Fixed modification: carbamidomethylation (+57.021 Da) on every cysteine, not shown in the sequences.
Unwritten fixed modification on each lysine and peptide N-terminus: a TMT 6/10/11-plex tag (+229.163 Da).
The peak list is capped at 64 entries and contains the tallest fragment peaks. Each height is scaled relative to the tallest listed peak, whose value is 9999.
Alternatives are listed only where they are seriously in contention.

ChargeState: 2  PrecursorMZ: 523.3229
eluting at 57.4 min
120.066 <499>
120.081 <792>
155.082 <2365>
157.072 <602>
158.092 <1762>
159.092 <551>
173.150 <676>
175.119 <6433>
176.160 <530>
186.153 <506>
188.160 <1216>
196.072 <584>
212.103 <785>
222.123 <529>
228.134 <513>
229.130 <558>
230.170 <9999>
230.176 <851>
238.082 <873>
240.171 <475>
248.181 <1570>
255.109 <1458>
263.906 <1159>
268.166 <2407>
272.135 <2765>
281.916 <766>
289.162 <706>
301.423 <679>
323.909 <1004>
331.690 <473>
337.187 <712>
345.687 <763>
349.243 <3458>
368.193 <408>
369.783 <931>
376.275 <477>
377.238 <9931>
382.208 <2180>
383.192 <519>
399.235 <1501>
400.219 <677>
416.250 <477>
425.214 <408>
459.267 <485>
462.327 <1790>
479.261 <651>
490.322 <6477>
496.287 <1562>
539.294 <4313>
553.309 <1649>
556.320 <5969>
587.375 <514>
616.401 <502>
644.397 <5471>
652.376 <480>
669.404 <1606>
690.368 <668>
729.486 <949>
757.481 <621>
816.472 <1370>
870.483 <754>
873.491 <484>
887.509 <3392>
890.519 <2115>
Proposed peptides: {"FIPGLNR": "99%"}
Chemical formula: C46[13C]4H81N12[15N]O11 | Monoisotopic mass: 1044.6283 Da | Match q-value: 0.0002 | Protein match: General receptor for phosphoinositides 1-associated scaffold protein (Tamalin, Q9JJA9) | Location: 377-383 | Precursor neutral mass: 1044.631 Da | Residues whose order the peaks leave open: none
Annotation:
y(1)	175.119
y(2)	289.162
y(4)	459.267
y(5)	556.320
y(6)	669.404
b(1)	377.238
b(2)	490.322
b(3)	587.375
b(4)	644.397
b(5)	757.481
y(1)-NH3	158.092
y(2)-NH3	272.135
y(5)-NH3	539.294
y(6)-NH3	652.376
a(1)	349.243
a(2)	462.327
a(4)	616.401
a(5)	729.486
internal-PG	155.082
internal-LN	228.134
internal-IPG	268.166
internal-PGLN	382.208
imm. F	120.081
cleaved tag	230.170

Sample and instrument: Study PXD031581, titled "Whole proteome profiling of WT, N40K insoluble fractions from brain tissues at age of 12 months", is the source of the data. The biological material was derived from Mus musculus. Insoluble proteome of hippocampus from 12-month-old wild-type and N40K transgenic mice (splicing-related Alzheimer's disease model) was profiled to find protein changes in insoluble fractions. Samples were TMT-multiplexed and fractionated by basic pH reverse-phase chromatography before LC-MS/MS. Sample details: run type: fraction series; material: hippocampus; time: 12 months of age; extract: RIPA-insoluble fraction (8 M urea, 2% SDS); tmt mix: wild type and N40K transgenic; fraction: 30. Proteins were cut into peptides with trypsin. Mass spectrometer Q Exactive HF, fragmentation HCD.